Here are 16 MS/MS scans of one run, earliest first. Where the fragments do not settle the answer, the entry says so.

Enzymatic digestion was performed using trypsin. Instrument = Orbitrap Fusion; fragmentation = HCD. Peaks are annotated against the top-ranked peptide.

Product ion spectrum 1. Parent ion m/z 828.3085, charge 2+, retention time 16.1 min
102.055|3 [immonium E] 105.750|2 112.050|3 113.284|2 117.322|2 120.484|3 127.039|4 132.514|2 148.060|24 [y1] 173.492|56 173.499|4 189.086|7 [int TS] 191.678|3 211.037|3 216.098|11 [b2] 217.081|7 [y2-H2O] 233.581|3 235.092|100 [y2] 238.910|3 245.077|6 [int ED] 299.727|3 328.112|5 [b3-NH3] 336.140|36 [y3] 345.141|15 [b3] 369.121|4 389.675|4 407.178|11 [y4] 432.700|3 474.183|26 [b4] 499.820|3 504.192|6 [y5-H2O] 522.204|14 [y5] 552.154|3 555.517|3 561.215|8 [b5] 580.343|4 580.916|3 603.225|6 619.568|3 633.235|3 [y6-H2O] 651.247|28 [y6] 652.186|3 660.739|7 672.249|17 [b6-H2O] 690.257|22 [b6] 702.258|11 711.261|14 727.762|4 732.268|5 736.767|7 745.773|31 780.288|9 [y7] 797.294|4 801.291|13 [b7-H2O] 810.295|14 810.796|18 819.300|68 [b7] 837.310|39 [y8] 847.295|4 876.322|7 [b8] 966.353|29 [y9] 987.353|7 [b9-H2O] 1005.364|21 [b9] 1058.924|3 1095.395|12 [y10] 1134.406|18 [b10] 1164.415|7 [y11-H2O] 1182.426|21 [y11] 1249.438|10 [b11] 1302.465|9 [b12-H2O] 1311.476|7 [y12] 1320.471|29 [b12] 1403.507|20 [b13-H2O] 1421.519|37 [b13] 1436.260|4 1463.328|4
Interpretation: SQEESEEGEEDATSE [99%]

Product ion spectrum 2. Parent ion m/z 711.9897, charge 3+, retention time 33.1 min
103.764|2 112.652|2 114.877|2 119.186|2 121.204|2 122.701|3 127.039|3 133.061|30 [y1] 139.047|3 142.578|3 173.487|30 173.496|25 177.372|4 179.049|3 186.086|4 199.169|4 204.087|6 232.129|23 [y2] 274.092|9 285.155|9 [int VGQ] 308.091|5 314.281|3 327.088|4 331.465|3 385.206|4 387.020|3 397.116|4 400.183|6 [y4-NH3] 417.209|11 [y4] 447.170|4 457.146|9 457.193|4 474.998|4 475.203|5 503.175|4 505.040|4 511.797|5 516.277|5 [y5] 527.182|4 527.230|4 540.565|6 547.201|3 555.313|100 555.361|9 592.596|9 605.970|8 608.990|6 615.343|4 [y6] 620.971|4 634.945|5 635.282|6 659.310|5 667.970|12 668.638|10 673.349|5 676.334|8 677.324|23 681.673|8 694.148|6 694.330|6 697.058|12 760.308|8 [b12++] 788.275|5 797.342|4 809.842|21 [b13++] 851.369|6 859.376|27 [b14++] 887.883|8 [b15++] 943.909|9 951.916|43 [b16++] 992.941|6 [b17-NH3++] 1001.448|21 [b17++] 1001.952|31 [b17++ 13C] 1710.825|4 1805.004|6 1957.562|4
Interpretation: NHEEEM(ox)KEFSNQVVGQVN [85%]

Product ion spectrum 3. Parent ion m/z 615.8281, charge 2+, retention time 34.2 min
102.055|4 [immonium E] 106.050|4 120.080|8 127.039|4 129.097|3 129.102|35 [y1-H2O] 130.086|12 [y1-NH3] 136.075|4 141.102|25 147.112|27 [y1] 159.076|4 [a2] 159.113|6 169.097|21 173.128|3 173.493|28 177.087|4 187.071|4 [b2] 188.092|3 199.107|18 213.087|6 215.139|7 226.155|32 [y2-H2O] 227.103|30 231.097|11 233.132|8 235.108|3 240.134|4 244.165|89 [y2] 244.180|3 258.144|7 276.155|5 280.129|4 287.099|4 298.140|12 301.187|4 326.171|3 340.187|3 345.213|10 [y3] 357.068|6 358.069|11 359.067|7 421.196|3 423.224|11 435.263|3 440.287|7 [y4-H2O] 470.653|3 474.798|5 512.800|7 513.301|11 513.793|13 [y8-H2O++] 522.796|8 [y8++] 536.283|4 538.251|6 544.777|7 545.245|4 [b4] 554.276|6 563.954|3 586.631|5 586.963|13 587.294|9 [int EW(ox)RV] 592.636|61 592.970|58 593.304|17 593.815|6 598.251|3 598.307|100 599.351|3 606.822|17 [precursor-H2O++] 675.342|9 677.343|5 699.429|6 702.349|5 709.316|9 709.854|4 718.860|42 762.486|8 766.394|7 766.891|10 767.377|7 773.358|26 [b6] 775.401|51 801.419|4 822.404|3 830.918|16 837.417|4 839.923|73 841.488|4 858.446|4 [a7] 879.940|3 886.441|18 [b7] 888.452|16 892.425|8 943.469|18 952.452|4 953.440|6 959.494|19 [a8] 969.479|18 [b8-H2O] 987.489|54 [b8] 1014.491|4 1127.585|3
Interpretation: GEW(ox)RVEITPK [70%]

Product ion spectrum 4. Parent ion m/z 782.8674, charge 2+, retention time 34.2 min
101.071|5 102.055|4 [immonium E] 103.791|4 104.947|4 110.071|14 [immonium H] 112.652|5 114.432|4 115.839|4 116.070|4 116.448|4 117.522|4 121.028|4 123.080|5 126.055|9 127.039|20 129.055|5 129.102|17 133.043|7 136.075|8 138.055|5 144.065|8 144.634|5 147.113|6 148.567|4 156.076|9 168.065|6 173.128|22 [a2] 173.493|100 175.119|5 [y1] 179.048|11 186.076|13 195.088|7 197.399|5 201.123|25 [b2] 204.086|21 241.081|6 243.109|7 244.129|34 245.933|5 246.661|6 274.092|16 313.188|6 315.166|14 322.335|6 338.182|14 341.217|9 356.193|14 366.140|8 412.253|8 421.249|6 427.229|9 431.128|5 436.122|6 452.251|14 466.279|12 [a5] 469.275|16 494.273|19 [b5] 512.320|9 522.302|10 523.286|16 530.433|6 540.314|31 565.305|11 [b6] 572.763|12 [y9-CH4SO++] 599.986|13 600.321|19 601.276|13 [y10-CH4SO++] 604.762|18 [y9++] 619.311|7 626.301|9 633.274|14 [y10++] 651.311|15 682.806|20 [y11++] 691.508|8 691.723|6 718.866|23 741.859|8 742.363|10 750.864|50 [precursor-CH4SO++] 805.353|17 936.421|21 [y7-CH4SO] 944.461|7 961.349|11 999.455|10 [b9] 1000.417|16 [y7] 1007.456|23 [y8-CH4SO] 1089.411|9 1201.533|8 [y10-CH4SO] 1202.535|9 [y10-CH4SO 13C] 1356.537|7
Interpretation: SIVGHASEW(diox)M(ox)IMR [45%]; alternatively SIVGHASEW(diox)MIM(ox)R [40%]; alternatively SIVGHASEWM(ox)IM(diox)R [5%]

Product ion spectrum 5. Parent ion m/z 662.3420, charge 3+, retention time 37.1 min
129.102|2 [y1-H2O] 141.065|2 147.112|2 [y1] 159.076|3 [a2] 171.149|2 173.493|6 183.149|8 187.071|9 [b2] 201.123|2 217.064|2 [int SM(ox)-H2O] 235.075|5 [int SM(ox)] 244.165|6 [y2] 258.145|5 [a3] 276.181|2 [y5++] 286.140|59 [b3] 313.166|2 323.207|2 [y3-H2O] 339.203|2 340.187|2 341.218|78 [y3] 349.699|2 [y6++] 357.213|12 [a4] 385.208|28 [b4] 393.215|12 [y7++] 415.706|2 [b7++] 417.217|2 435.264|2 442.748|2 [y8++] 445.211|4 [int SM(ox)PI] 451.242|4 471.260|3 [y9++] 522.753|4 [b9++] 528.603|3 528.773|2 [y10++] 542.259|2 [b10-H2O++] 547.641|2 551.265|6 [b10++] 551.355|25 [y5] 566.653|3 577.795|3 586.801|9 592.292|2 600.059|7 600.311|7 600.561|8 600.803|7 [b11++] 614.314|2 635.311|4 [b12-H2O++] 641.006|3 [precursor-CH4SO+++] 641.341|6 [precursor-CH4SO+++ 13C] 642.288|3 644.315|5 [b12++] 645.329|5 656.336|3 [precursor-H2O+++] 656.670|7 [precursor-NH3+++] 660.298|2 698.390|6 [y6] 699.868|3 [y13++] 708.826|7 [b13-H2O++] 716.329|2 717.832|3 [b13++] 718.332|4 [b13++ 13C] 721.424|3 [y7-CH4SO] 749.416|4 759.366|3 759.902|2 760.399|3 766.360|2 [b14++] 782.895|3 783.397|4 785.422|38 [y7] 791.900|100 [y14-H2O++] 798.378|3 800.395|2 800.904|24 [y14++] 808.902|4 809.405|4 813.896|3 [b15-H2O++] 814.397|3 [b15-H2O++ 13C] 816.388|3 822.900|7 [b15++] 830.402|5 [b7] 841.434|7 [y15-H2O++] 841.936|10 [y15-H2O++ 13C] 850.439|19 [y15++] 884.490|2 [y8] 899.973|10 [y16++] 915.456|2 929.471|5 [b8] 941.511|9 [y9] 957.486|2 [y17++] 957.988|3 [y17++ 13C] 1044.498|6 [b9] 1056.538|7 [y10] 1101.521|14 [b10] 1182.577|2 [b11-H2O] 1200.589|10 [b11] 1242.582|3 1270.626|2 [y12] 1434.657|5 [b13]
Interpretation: ADVVW(ox)KDVDGVSM(ox)PIPPK [90%]

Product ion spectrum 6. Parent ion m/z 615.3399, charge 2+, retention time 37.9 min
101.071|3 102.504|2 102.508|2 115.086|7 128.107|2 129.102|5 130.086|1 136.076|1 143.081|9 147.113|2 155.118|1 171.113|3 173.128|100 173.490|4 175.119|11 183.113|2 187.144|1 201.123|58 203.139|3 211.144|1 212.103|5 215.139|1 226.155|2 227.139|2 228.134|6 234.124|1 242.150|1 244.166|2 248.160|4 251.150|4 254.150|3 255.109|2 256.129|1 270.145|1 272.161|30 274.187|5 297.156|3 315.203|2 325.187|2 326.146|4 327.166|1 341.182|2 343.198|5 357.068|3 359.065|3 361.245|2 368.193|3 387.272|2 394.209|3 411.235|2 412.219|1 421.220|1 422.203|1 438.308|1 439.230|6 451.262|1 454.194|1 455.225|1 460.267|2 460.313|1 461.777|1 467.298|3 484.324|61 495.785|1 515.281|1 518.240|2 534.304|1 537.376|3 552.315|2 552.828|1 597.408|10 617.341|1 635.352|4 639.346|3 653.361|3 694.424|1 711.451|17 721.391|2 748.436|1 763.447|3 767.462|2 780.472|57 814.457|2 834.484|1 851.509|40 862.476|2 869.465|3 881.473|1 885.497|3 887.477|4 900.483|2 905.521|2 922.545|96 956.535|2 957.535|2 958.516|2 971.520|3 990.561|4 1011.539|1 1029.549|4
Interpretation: unknown

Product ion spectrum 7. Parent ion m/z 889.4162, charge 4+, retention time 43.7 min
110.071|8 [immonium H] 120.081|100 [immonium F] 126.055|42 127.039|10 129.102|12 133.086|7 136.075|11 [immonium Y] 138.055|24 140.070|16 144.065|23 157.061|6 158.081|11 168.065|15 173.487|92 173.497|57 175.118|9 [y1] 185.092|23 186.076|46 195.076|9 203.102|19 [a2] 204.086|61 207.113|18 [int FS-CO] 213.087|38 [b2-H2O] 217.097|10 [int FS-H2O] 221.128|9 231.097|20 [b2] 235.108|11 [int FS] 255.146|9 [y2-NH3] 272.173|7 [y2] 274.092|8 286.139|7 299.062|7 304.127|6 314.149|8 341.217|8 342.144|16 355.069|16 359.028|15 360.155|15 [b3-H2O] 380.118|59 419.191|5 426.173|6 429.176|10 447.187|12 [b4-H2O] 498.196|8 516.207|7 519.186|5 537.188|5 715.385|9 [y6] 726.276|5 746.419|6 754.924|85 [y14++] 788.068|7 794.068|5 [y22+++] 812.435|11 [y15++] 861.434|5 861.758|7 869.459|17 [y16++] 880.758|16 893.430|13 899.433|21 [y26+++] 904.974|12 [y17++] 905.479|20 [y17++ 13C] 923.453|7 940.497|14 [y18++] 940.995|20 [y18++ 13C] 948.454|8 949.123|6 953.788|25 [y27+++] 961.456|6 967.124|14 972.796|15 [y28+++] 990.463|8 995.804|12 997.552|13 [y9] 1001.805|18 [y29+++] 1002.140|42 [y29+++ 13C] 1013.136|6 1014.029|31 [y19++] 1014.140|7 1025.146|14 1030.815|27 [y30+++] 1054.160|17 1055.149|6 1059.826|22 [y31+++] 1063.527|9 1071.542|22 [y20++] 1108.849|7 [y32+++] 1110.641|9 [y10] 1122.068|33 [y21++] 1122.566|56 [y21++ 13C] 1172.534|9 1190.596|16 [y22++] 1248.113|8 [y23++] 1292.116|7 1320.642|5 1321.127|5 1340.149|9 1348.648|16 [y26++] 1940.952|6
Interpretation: ETFSSSGYGGSDHTDFAANDGGQRLPGKGW(ox)IAPR [50%]; alternatively ETFSSSGYGGSDHTDFAANDGGQRLP(ox)GKGWIAPR [20%]

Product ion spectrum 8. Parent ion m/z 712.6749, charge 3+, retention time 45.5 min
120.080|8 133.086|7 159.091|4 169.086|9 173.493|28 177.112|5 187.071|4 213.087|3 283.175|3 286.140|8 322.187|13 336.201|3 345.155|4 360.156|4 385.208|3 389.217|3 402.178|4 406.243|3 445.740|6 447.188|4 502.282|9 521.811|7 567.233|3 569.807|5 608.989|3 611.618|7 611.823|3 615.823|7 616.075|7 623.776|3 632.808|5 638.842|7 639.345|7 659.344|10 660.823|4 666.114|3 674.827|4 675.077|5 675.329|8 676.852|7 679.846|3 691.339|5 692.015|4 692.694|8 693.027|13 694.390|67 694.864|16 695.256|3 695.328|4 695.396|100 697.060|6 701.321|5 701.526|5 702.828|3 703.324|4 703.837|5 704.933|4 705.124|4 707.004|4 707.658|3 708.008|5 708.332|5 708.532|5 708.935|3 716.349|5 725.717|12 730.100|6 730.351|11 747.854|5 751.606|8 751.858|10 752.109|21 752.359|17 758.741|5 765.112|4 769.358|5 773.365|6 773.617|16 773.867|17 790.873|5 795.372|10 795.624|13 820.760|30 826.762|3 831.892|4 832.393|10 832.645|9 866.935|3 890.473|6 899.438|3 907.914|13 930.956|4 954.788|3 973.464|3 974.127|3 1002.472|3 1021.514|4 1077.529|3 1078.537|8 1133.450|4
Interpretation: unknown

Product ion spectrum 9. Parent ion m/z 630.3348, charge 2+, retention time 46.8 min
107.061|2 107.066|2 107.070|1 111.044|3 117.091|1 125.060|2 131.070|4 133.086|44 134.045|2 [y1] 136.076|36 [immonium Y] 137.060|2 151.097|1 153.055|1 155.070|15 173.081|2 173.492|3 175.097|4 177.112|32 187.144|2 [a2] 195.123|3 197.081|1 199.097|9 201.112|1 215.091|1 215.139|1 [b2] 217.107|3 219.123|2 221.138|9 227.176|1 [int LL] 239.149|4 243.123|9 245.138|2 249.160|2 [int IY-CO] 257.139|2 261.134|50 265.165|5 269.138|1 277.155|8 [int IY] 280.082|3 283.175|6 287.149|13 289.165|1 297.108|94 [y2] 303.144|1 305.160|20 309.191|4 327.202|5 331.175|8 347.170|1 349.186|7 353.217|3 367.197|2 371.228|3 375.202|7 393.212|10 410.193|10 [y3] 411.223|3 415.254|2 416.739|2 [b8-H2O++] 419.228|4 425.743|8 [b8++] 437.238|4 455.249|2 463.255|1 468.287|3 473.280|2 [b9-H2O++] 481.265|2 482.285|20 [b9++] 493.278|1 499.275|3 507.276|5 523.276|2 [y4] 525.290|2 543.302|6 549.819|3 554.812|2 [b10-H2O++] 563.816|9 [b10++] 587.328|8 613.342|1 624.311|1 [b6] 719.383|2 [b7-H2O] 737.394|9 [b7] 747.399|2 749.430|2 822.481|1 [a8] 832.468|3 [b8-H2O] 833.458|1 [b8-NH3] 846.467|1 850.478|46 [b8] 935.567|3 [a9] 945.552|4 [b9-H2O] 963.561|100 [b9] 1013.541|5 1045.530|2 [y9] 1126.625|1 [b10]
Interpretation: TIAHNSLLIYD [99%]

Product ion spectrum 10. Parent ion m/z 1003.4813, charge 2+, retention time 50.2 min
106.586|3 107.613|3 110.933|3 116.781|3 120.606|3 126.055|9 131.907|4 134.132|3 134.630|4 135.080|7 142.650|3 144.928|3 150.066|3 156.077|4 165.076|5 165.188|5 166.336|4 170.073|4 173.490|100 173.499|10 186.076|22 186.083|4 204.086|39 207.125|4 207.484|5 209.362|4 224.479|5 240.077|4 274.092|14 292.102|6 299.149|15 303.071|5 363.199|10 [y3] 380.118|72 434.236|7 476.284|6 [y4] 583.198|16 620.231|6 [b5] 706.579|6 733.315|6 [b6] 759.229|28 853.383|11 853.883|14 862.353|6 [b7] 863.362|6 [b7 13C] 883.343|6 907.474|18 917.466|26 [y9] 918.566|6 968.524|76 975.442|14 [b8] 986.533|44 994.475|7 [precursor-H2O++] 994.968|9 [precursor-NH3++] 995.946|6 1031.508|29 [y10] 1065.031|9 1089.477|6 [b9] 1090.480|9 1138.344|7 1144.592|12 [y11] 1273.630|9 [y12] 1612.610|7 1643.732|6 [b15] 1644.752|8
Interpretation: DTANW(diox)LEINPDTGAISTR [35%]

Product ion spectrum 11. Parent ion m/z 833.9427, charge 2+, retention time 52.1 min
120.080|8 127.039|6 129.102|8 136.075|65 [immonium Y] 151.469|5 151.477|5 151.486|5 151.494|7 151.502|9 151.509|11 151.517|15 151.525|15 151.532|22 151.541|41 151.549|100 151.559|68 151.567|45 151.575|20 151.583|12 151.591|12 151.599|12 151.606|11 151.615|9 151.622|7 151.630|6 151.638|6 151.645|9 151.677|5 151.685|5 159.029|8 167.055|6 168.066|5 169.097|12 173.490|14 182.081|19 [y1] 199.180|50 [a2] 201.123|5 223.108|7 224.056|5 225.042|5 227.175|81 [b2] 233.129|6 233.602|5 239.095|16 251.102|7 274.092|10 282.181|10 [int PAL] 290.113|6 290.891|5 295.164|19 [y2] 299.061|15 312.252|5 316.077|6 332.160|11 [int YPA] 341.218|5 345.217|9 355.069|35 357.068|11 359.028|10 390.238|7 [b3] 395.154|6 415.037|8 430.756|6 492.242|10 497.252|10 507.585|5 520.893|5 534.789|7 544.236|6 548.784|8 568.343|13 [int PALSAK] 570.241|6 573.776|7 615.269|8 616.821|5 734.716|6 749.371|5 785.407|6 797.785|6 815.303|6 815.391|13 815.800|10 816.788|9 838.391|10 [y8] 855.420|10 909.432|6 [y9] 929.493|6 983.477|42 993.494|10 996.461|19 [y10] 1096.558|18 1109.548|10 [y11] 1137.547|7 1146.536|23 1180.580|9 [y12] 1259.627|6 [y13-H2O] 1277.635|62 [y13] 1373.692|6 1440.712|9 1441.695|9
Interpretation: ILYPALSAKGDDGALY [99%]

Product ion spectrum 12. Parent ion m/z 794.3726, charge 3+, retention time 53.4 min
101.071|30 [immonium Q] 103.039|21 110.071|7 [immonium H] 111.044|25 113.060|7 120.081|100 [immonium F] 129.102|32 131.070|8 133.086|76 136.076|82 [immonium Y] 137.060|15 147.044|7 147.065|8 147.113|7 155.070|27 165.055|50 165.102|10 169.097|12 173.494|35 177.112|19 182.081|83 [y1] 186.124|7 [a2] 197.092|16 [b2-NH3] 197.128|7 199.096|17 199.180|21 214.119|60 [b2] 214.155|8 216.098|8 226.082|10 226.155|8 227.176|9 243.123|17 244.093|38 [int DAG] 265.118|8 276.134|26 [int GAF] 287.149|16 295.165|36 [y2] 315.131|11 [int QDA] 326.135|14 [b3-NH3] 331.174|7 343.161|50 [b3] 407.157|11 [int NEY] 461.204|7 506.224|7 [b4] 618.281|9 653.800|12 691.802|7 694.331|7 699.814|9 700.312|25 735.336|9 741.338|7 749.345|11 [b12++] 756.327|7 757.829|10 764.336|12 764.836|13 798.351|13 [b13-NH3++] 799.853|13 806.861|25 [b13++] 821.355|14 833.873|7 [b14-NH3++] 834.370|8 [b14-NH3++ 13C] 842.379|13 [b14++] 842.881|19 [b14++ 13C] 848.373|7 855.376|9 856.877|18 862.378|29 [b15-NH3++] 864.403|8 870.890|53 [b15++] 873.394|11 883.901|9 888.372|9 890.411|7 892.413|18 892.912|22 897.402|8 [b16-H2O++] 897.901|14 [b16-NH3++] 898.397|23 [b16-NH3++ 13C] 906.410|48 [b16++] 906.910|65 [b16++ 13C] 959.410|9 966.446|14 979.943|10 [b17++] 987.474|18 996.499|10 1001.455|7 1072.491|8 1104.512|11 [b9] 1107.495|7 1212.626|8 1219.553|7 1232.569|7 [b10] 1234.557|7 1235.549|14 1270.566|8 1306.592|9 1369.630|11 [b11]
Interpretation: VNEYSFLNHQHQDAGAFQIY [99%]

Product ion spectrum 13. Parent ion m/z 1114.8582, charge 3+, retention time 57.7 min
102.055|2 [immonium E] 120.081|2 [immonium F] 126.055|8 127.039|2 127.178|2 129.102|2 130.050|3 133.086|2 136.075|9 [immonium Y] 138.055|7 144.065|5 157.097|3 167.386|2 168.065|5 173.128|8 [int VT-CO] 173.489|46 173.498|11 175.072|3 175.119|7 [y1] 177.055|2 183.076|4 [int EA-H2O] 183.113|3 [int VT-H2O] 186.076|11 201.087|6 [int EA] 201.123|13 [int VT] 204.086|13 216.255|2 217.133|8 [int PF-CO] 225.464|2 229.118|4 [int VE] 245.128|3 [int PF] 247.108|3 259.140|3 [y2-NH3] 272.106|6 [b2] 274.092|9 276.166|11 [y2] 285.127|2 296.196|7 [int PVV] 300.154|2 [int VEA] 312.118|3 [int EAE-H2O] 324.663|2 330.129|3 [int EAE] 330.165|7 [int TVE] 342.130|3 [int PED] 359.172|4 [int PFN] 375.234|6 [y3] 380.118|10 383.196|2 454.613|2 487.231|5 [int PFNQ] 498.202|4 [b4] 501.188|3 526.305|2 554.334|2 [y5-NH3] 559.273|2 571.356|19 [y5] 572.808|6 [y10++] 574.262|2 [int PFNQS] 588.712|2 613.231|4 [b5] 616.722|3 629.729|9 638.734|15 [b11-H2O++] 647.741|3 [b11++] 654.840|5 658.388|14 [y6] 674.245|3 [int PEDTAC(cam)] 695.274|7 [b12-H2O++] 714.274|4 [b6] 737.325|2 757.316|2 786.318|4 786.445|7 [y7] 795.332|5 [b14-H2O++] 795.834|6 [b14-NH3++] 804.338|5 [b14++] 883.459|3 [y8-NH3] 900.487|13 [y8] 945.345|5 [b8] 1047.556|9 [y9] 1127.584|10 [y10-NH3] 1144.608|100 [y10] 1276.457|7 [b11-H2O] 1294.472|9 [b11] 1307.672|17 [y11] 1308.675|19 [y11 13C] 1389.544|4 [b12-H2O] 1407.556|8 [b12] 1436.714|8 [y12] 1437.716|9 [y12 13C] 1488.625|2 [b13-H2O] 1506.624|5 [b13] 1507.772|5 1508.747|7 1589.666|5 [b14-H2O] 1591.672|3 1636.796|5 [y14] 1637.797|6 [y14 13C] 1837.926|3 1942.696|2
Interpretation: C(pyrocam)KPEDTAC(cam)M(ox)TTLVTVEAEYPFNQSPVVTR [75%]

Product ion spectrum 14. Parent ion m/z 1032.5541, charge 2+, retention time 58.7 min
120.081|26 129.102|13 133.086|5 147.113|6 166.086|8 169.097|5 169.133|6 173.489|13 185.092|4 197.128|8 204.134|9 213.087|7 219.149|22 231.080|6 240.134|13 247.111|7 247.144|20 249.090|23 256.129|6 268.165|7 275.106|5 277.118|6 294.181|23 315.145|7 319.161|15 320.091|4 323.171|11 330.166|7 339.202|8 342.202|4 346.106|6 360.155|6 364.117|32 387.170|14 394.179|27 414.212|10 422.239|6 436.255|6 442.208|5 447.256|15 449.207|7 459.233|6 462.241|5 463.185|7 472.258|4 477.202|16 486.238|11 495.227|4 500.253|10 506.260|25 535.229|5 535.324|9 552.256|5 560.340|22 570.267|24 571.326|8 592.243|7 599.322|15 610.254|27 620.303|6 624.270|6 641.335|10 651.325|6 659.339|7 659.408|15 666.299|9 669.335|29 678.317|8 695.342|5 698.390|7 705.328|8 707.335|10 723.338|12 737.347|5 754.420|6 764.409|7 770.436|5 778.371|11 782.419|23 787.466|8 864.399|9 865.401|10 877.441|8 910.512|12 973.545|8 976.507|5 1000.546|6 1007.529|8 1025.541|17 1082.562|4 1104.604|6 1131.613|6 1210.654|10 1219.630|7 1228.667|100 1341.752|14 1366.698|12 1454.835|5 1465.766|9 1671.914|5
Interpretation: none found

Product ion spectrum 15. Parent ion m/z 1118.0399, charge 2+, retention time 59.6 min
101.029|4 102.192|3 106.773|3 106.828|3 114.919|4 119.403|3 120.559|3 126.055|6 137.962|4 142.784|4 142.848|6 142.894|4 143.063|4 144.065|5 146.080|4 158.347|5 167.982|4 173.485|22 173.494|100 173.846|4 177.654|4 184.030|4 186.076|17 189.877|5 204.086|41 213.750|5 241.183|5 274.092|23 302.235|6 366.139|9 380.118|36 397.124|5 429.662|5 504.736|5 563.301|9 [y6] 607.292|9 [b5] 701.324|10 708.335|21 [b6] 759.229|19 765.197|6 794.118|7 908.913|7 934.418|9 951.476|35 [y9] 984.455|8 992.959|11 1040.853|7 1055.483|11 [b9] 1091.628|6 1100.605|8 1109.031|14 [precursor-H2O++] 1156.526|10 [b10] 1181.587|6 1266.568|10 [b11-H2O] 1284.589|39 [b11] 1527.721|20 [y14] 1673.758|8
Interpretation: M(ox)ALFQTPSYTQPYQGSSVTL [90%]

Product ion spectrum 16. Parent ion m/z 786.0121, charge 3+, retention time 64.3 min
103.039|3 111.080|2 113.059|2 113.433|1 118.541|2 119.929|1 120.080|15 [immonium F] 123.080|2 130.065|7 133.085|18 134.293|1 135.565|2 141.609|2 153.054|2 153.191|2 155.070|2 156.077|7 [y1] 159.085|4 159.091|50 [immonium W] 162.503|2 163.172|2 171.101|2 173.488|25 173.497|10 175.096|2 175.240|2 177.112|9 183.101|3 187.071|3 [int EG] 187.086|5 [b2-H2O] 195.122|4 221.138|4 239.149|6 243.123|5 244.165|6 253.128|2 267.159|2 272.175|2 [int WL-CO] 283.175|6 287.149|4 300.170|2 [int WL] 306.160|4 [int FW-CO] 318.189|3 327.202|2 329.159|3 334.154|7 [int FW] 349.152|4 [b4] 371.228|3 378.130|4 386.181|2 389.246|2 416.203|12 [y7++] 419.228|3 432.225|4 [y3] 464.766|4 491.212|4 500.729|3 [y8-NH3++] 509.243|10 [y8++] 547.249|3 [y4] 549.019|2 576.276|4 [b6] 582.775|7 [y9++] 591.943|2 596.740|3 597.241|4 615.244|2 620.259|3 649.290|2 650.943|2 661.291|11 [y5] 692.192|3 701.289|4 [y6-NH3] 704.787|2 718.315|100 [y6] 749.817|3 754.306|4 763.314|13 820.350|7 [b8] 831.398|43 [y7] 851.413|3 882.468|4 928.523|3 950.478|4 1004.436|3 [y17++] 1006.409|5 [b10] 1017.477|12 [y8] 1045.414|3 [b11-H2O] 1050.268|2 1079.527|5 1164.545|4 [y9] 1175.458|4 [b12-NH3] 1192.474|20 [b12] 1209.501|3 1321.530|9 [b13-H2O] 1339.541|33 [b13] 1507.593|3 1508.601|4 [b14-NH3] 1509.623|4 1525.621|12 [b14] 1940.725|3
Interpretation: GFGSLNDEGEGEFWLGNDYLH [99%]